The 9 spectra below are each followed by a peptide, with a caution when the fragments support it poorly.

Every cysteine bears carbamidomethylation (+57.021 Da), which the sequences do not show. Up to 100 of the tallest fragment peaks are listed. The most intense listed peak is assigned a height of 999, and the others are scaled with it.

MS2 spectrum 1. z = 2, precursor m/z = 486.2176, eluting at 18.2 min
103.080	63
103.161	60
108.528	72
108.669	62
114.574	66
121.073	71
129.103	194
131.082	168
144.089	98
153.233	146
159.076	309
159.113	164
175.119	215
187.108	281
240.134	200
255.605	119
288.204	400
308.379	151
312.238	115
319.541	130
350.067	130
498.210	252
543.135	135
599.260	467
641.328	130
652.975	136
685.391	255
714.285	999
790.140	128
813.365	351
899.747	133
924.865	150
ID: ASVDTYCR, 0.98
PTMs: only the fixed ones
Bonds covered: 5 of 7
Marked peaks: a2 (131.082), b2 (159.076), int SV-CO (159.113), y1 (175.119), int SV (187.108), b3-H2O (240.134), y3 (498.210), y4 (599.260), y5 (714.285), y6 (813.365)

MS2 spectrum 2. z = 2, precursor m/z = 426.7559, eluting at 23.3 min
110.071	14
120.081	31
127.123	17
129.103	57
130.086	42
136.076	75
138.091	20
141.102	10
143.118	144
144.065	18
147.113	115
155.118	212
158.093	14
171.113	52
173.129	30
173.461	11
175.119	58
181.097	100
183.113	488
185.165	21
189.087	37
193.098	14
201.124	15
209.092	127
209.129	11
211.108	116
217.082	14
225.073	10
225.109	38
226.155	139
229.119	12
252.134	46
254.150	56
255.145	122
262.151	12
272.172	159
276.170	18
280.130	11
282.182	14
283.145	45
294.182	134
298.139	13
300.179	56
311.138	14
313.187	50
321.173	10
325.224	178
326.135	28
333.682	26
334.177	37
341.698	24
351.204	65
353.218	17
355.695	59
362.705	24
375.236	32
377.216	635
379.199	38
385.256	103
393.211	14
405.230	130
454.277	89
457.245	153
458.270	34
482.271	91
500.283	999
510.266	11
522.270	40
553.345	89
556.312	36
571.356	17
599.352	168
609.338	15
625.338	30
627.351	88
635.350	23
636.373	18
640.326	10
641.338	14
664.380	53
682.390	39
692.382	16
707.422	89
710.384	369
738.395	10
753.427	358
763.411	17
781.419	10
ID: VPSPPTVR, 0.25; else IGGIFAFK, 0.10
Marked peaks (top candidate): y1-NH3 (158.093), y1 (175.119), y5-H2O++ (276.170), y3 (375.236), y7++ (377.216), y4-H2O (454.277), y7 (753.427)

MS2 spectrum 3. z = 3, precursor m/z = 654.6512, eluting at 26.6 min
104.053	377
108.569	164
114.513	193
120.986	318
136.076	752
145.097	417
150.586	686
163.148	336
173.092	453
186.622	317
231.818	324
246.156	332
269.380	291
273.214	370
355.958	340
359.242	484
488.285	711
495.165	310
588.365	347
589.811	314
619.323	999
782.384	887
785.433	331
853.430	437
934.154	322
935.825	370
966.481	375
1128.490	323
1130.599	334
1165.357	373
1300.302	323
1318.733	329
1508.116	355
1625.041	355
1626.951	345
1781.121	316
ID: ATMTVDKSSSTAYMELAR, 0.90
PTMs: none
Bonds covered: 7 of 17
Marked peaks: imm(M) (104.053), imm(Y) (136.076), a2 (145.097), b2 (173.092), y2 (246.156), y3 (359.242), y4 (488.285), y5 (619.323), y6 (782.384), y7 (853.430)

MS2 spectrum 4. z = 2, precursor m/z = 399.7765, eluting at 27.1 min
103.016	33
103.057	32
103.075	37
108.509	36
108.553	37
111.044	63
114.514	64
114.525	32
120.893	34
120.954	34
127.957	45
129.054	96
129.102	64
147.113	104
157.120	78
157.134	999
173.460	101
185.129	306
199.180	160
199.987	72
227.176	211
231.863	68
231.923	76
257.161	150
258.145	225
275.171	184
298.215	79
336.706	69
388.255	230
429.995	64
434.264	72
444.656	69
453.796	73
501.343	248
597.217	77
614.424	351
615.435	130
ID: LALLLQK, 0.50; else LAILLQK, 0.50
Marked peaks (top candidate): y1-H2O (129.102), y1 (147.113), a2 (157.134), b2 (185.129), int LL-CO (199.180), int LL (227.176), y2-H2O (257.161), y2-NH3 (258.145), y2 (275.171), b3 (298.215), y3 (388.255), y4 (501.343), y5 (614.424)

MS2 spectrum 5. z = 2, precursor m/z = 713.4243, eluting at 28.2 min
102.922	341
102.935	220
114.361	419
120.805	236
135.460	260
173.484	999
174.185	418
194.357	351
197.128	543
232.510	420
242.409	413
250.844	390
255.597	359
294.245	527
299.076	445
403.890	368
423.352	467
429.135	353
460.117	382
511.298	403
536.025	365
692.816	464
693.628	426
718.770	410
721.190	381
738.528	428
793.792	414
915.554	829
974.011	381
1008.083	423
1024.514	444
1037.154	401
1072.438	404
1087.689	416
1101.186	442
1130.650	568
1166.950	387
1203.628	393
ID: VPVSQPVLTLSTGK, 0.60
Marked peaks: b2 (197.128), b5 (511.298), y9 (915.554), y11 (1130.650)

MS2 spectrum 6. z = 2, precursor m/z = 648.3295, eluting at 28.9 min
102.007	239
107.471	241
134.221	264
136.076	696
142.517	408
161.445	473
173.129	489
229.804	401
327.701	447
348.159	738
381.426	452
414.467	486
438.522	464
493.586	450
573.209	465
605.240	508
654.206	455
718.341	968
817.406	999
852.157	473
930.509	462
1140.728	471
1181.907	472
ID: unidentified

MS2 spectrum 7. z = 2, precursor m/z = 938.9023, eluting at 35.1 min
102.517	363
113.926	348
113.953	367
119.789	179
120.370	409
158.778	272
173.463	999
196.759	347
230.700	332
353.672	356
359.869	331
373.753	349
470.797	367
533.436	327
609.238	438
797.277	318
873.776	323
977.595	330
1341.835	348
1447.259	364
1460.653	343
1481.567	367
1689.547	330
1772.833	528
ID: unassigned

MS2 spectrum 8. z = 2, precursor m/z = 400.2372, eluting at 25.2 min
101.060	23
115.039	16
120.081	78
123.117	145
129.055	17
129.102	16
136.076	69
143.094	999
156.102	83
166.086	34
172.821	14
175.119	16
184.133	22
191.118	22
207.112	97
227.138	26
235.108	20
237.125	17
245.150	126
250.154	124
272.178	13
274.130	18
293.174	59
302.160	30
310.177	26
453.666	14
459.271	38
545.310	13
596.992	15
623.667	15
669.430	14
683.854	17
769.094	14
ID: unidentified

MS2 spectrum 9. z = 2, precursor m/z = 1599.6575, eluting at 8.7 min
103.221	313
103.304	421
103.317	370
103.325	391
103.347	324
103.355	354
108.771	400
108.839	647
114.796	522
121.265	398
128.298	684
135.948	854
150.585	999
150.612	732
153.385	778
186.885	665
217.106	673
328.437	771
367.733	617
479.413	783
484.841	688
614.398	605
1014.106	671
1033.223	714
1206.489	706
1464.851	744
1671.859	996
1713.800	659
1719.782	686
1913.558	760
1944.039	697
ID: no peptide assigned

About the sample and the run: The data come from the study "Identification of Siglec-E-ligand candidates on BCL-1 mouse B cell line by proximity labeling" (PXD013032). The biological source of the sample is Mus musculus. Peptides were produced with trypsin as the protease. Measured on Orbitrap Fusion (HCD).